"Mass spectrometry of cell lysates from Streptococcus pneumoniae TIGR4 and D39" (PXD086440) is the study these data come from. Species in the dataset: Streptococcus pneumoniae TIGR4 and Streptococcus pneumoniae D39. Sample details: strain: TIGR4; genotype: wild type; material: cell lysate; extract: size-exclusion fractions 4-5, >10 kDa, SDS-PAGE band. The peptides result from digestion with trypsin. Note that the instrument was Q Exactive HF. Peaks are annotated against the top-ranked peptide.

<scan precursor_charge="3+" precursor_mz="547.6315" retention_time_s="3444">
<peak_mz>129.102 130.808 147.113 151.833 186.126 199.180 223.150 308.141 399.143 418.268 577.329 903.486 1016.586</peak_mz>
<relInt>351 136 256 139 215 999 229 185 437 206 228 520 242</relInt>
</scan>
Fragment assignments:
* 147.113 = y1 +K
* 418.268 = y4 +TAV
* 903.486 = y10
* 1016.586 = y11 +I
* 577.329 = y12^2+ +H
* 129.102 = y1-18
* 199.180 = a2
* 399.143 = int. TC(+57.02)H
Best candidate: LITC(+57.02)HIGNGGSITAVK (confidence 0.90)
Modifications: carbamidomethylation on C4 | Formula: C70H121N21O22S | Calculated mass: 1639.8716 Da | Precursor error: +0.7 ppm | Cleavages seen: 5 of 15 | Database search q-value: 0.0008 | Precursor neutral mass: 1639.873 Da | Order taken from the database: L1-C4, G7-I12, T13-V15